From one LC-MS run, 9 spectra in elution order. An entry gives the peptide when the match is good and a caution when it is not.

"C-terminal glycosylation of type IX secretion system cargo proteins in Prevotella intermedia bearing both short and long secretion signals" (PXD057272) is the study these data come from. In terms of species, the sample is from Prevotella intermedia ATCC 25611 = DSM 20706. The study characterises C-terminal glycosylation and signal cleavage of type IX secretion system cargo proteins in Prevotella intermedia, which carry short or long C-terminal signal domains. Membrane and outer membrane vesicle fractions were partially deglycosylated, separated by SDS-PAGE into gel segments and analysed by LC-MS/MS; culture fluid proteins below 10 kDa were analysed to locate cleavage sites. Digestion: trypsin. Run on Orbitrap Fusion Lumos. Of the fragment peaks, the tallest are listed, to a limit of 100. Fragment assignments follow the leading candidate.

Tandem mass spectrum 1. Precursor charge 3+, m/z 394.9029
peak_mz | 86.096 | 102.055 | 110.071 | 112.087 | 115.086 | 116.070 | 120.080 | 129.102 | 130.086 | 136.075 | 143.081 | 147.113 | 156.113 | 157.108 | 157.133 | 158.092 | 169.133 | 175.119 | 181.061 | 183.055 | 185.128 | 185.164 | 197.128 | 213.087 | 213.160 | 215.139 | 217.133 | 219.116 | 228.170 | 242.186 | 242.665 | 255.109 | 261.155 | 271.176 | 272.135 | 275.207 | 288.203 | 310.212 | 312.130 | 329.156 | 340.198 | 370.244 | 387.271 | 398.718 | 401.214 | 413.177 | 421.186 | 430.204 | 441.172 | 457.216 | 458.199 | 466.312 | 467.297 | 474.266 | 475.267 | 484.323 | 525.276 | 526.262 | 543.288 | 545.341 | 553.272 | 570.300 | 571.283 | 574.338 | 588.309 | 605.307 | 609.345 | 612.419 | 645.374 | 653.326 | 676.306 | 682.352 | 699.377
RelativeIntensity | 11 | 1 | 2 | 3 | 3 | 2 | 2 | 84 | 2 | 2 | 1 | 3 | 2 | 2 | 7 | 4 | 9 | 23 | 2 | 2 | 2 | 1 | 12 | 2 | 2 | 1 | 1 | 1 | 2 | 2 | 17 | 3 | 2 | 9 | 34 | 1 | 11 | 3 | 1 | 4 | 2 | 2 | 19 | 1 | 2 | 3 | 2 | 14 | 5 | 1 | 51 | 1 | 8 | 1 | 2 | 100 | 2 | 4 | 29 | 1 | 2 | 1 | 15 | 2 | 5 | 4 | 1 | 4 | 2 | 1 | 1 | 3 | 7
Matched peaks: y1 (175.119) | y2 (288.203) | y3 (387.271) | y4 (484.323) | y4(2+) (242.665) | y5 (612.419) | b2 (272.135) | b3 (329.156) | b4 (458.199) | b5 (571.283) | b6 (699.377) | b7(2+) (398.718) | y1-18 (157.108) | y1-17 (158.092) | y2-17 (271.176) | y3-17 (370.244) | y4-18 (466.312) | y4-17 (467.297) | b2-17 (255.109) | b3-17 (312.130) | b4-17 (441.172) | b5-18 (553.272) | b6-17 (682.352) | a4 (430.204) | a5 (543.288) | PV-28 internal (169.133) | VI-28 internal (185.164) | PV internal (197.128) | VI internal (213.160) | LK internal (242.186) | PVI internal (310.212) | L/I immonium (86.096) | E immonium (102.055) | R-17 immonium (112.087)
Matches: {"RN(deam)GELKPVIR": "highly likely, 90%"}
Mass error: -1.0 ppm | Bond coverage: 8 of 9 | From protein: Pyrophosphate--fructose 6-phosphate 1-phosphotransferase (pfp, A0A2M8TLD3) | Residues: 483-492

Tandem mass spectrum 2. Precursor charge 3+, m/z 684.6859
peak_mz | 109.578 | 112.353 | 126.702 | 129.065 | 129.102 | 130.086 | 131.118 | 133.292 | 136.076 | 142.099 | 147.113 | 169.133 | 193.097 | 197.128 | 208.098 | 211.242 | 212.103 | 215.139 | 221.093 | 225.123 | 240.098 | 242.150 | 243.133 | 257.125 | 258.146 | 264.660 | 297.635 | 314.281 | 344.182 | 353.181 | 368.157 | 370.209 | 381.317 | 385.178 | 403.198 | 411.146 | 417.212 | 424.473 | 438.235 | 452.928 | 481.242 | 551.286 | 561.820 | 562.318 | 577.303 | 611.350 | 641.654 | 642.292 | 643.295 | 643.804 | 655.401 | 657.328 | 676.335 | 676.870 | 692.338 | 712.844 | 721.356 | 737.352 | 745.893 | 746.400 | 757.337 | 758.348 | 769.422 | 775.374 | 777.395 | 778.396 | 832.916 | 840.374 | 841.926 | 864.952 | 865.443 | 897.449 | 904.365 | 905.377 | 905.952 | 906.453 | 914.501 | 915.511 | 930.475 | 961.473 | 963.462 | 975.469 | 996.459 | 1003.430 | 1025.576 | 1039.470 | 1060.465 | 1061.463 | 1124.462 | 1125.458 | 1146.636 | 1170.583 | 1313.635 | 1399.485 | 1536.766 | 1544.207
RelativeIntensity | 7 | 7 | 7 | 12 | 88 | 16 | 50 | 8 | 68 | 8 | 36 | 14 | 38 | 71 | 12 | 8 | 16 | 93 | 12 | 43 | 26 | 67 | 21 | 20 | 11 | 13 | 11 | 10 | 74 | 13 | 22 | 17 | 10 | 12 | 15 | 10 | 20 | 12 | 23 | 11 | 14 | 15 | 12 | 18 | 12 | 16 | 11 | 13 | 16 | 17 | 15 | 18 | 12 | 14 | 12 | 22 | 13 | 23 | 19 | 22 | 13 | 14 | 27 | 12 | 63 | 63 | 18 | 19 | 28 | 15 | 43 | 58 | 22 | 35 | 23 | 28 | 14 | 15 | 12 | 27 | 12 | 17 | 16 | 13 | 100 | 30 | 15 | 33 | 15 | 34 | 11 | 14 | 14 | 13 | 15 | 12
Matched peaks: y1 (147.113) | y4 (551.286) | y6 (737.352) | y7 (865.443) | y10 (1170.583) | y11 (1313.635) | y11(2+) (657.328) | y12(2+) (721.356) | y14(2+) (841.926) | y15(2+) (905.952) | b2 (242.150) | b3 (370.209) | b5 (611.350) | y1-18 (129.102) | y1-17 (130.086) | y12-17(2+) (712.844) | y13-18 (1536.766) | y14-18(2+) (832.916) | y15-17(2+) (897.449) | y16-17(2+) (961.473) | b2-17 (225.123) | b3-17 (353.181) | b4-17 (481.242) | y15(2+) isotope (906.453)
Matches: {"LQQQLQE(me)TGFKGEEM(ox)KK": "highly likely, 90%"}
Mass error: +0.1 ppm | Bond coverage: 9 of 16

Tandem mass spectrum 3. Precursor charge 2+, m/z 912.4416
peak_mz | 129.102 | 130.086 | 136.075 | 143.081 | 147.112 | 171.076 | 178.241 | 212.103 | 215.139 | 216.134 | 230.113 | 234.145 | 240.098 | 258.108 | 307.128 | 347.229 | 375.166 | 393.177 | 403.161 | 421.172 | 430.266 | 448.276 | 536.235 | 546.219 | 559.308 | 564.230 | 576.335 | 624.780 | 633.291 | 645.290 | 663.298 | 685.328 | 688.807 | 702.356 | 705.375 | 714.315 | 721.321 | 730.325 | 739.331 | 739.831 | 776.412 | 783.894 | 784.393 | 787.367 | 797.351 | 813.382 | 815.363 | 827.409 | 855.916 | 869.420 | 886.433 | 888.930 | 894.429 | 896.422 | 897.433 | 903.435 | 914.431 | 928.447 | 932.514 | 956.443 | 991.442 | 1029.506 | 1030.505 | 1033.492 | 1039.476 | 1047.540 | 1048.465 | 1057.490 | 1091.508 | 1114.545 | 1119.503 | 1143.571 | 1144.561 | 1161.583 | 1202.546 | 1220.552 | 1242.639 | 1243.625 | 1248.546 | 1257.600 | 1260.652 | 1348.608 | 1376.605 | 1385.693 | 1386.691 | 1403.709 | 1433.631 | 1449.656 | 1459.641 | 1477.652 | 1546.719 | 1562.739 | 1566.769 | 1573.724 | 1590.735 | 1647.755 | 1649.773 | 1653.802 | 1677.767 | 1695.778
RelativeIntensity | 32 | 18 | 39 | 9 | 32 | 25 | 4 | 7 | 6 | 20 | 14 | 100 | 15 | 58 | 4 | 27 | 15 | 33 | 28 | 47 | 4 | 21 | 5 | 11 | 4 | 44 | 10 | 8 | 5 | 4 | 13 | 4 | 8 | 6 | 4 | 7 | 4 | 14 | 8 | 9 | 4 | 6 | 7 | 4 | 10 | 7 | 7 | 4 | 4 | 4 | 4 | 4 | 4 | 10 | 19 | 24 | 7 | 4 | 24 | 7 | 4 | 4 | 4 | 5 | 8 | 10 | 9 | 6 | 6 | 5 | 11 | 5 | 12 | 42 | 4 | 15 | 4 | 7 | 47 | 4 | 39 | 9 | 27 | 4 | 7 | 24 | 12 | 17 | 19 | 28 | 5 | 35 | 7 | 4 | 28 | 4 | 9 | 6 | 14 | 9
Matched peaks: y1 (147.112) | y2 (234.145) | y3 (347.229) | y4 (448.276) | y5 (576.335) | y6 (705.375) | y7 (776.412) | y8 (932.514) | y12 (1403.709) | y12(2+) (702.356) | y13 (1566.769) | y13(2+) (783.894) | y14 (1653.802) | y14(2+) (827.409) | y15(2+) (855.916) | b2 (171.076) | b3 (258.108) | b4 (421.172) | b9 (1048.465) | b10 (1119.503) | b11 (1248.546) | b11(2+) (624.780) | b12 (1376.605) | b12(2+) (688.807) | b13 (1477.652) | b13(2+) (739.331) | b14 (1590.735) | b15 (1677.767) | y1-18 (129.102) | y1-17 (130.086) | y2-18 (216.134) | y4-18 (430.266) | y5-17 (559.308) | y12-18 (1385.693) | y12-17 (1386.691) | b3-18 (240.098) | b4-18 (403.161) | b13-18 (1459.641) | b13-18(2+) (730.325) | b14-17 (1573.724) | a2 (143.081) | a3 (230.113) | a4 (393.177) | a10 (1091.508) | a11 (1220.552) | a12 (1348.608) | a13 (1449.656) | a14 (1562.739) | a15 (1649.773) | parent-18(2+) (903.435) | TL internal (215.139) | Y immonium (136.075) | b13(2+) isotope (739.831) | y13(2+) isotope (784.393)
Matches: {"(+26)-SGSYEVNERAEQTLSK": "highly likely, 85%"}
Mass error: -0.6 ppm | Bond coverage: 12 of 15 | From protein: OmpA-like domain-containing protein (CTI16_00905, A0AAJ3V961) | Residues: 157-172

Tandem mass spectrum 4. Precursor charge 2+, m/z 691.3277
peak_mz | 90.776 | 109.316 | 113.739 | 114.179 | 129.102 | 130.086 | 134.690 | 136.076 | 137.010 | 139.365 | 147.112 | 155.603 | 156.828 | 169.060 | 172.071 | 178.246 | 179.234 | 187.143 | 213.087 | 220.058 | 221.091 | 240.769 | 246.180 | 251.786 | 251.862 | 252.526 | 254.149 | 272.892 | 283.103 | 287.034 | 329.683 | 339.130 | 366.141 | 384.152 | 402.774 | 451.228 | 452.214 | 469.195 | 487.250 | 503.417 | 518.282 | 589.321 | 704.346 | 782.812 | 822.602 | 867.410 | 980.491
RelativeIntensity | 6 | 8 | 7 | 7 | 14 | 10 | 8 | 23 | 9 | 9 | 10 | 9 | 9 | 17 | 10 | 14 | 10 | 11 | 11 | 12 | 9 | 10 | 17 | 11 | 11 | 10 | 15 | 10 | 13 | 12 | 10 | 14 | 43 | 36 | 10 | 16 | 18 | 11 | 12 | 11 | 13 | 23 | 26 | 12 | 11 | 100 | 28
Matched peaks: y1 (147.112) | y2 (246.180) | y4 (518.282) | y5 (589.321) | y6 (704.346) | y7 (867.410) | y8 (980.491) | y1-18 (129.102) | y1-17 (130.086) | b2-18 (169.060) | b3-18 (283.103) | b4-18 (384.152) | GN internal (172.071) | Y immonium (136.076)
Matches: {"EGNTIYDAE(me)EVK": "about even, 45%", "EGNTIYDAEE(me)VK": "about even, 45%"}
The doubt is over which residue is modified.

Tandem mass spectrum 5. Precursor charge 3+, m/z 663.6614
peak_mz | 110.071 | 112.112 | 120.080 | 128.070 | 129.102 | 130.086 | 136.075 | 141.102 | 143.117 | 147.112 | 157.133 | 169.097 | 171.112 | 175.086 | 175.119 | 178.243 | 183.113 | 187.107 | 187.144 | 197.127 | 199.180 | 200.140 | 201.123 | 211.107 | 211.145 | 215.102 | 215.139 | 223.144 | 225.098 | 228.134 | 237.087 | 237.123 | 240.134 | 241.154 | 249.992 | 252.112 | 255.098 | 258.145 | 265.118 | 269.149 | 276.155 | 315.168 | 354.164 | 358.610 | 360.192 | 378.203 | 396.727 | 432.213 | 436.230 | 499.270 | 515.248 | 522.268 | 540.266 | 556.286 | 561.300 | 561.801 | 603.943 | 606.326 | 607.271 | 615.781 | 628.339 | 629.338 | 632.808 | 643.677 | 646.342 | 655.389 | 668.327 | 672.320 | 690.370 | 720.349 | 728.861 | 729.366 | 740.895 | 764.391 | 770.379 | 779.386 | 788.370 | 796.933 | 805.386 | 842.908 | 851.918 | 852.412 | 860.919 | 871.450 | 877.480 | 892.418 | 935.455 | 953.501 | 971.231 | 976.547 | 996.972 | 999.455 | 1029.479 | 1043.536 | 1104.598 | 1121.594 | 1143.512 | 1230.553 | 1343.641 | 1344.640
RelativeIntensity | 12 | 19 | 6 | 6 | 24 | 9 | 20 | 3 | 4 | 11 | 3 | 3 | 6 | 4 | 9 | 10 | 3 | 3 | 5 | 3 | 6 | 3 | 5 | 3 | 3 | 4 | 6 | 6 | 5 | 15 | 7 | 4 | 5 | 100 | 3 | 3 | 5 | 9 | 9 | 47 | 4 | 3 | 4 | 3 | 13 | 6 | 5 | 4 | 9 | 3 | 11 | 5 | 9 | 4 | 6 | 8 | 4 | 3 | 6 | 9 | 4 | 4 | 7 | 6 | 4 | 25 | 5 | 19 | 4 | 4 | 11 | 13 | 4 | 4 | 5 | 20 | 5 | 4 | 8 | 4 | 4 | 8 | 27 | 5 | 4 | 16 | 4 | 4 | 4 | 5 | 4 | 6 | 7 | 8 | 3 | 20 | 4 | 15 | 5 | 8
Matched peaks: y1 (147.112) | y2 (276.155) | y4 (540.266) | y5 (668.327) | y6 (805.386) | y7 (892.418) | y8 (1029.479) | y8(2+) (515.248) | y9 (1143.512) | y10 (1230.553) | y10(2+) (615.781) | y11 (1343.641) | y11(2+) (672.320) | y12(2+) (728.861) | y13(2+) (779.386) | y14(2+) (860.919) | b2 (269.149) | b3 (432.213) | b5 (646.342) | y1-18 (129.102) | y1-17 (130.086) | y2-18 (258.145) | y3-18(2+) (211.107) | y10-17(2+) (607.271) | y12-17(2+) (720.349) | y13-18(2+) (770.379) | y14-18(2+) (851.918) | y14-17(2+) (852.412) | b5-18 (628.339) | a1 (128.070) | a2 (241.154) | IS-18 internal (183.113) | TI-28 internal (187.144) | TI-18 internal (197.127) | IS internal (201.123) | TI internal (215.139) | HS internal (225.098) | YT-28 internal (237.123) | YT internal (265.118) | ISN internal (315.168) | LYT-18 internal (360.192) | LYT internal (378.203) | H immonium (110.071) | Y immonium (136.075) | y12(2+) isotope (729.366) | y11 isotope (1344.640)
Matches: {"(+26)-ELYTIISNHSHQTYEK": "highly likely, 90%"}
Mass error: -0.8 ppm | Bond coverage: 13 of 15 | From protein: ATP-dependent Clp protease proteolytic subunit (clpP, A0A1P8JMP6) | Residues: 176-191

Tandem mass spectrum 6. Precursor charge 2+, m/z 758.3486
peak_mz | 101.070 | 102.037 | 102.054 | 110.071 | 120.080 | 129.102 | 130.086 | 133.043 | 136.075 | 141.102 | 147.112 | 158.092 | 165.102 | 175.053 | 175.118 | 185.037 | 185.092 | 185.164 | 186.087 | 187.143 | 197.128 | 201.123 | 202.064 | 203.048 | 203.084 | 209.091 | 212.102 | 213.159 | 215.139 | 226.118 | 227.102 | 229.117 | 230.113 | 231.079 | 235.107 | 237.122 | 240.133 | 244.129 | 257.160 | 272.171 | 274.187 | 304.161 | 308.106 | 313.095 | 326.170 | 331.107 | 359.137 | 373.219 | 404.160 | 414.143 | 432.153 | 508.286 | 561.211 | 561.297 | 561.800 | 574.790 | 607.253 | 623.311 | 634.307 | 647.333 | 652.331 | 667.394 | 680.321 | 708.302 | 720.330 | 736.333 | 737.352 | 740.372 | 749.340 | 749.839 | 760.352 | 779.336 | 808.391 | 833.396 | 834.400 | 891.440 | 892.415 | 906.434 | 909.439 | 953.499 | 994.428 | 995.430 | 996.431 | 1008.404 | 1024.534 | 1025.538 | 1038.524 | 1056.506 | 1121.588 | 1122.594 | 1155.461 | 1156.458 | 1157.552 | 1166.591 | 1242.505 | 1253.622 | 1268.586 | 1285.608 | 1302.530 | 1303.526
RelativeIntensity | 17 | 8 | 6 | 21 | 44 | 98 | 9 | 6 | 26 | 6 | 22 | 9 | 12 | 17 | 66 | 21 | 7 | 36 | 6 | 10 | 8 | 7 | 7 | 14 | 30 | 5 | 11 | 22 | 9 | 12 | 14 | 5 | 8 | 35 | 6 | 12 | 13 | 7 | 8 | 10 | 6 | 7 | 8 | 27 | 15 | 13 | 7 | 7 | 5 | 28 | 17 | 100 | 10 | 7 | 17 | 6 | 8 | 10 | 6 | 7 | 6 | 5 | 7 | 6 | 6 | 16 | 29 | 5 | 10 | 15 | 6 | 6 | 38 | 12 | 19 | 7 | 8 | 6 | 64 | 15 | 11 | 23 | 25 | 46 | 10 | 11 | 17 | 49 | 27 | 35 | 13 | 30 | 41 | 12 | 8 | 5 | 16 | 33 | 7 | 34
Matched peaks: y1 (175.118) | y2 (274.187) | y4 (508.286) | y5 (623.311) | y6 (737.352) | y7 (808.391) | y8 (909.439) | y9 (1056.506) | y10 (1157.552) | y11 (1285.608) | b2 (231.079) | b3 (359.137) | b5 (607.253) | b6 (708.302) | b7 (779.336) | b9 (1008.404) | b11 (1242.505) | y1-17 (158.092) | y2-17 (257.160) | y6-17 (720.330) | y8-17 (892.415) | y11-17 (1268.586) | y11-18(2+) (634.307) | a2 (203.084) | parent-18(2+) (749.340) | parent-17(2+) (749.839) | AN internal (186.087) | T(-h2o)Q internal (212.102) | QT internal (230.113) | FS internal (235.107) | Q immonium (101.070) | F immonium (120.080)
Matches: {"M(ox)T(-h2o)QTFTANDFSVR": "highly likely, 90%"}
Mass error: +0.2 ppm | Bond coverage: 10 of 12

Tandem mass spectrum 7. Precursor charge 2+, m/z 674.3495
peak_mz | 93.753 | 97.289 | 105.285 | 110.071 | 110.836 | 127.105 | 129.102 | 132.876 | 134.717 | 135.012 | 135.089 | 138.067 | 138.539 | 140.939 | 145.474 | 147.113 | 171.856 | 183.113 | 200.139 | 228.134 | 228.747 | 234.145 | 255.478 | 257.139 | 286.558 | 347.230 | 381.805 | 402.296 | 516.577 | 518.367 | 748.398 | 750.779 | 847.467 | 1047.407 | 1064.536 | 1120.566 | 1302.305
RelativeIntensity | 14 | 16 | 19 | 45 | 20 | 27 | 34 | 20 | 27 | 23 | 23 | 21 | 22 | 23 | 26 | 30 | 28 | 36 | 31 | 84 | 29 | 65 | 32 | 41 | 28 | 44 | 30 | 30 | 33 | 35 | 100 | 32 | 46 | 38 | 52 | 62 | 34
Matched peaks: y1 (147.113) | y2 (234.145) | y3 (347.230) | y6 (748.398) | y7 (847.467) | y10 (1120.566) | b2 (228.134) | y1-18 (129.102) | a2 (200.139)
Matches: {"LNSDAVC(pam)NIISK": "more likely than not, 70%"}

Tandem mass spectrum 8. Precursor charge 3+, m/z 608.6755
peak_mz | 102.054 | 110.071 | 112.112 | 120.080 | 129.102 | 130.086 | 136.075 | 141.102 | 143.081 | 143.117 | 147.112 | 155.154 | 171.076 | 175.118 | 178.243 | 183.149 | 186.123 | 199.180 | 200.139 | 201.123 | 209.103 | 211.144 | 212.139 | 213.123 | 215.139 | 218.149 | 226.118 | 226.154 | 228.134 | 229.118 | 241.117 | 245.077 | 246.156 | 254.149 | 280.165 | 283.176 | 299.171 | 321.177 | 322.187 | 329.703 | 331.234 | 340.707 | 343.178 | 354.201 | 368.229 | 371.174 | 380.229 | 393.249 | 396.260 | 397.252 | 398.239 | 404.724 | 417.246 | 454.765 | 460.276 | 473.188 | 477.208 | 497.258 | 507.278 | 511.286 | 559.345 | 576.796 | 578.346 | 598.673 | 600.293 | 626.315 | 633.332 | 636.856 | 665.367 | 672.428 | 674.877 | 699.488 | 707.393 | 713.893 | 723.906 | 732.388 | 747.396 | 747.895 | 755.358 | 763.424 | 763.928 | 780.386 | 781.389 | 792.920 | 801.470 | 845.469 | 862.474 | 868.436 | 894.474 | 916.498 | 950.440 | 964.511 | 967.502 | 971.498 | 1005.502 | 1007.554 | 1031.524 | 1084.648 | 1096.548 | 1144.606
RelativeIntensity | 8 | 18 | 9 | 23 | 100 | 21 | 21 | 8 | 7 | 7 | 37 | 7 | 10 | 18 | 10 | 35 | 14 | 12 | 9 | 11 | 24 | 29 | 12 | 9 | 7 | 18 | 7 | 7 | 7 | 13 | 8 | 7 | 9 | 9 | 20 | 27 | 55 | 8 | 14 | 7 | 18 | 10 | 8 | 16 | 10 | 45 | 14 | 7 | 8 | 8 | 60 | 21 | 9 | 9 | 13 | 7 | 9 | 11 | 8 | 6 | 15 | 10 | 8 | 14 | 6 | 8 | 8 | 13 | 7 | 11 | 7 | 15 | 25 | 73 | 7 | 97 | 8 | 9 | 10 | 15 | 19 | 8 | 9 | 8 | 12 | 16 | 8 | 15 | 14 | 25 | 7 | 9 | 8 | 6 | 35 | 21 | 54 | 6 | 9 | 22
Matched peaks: y1 (147.112) | y2 (218.149) | y3 (331.234) | y4 (460.276) | y5 (559.345) | y6 (672.428) | y7 (801.470) | y8 (916.498) | y9 (1031.524) | y10 (1144.606) | y11(2+) (636.856) | y12(2+) (665.367) | y13(2+) (713.893) | y14(2+) (763.424) | b2 (171.076) | b3 (299.171) | b4 (398.239) | b7(2+) (340.707) | b8(2+) (397.252) | b9(2+) (454.765) | b11(2+) (576.796) | b14(2+) (747.396) | y1-18 (129.102) | y1-17 (130.086) | y2-18 (200.139) | y2-17 (201.123) | b4-18 (380.229) | a2 (143.081) | VPG internal (254.149) | PGK internal (283.176) | PGKI internal (396.260) | IDDE internal (473.188) | PGKID internal (511.286) | PGKIDD internal (626.315) | E immonium (102.054) | b14(2+) isotope (747.895) | y14(2+) isotope (763.928)
Matches: {"(+26)-SGKVPGKIDDEIVELAK": "highly likely, 85%"}
Mass error: +0.4 ppm | Bond coverage: 15 of 16

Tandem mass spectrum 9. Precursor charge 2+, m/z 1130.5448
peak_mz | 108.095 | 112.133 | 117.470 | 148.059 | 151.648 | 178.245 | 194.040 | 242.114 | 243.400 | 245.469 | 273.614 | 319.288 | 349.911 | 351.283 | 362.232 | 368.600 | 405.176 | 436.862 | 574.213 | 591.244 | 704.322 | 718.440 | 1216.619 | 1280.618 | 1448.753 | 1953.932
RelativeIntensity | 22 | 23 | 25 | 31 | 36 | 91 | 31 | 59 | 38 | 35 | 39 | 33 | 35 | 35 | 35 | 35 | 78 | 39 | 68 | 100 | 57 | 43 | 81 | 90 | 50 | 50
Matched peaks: y12 (1280.618) | b2 (242.114) | b3 (405.176) | b5 (591.244) | b6 (704.322) | y12-64 (1216.619) | b5-17 (574.213)
Matches: {"(+26)-TNYEGLYIPFTPTSIM(ox)DGAK": "less likely, 35%"}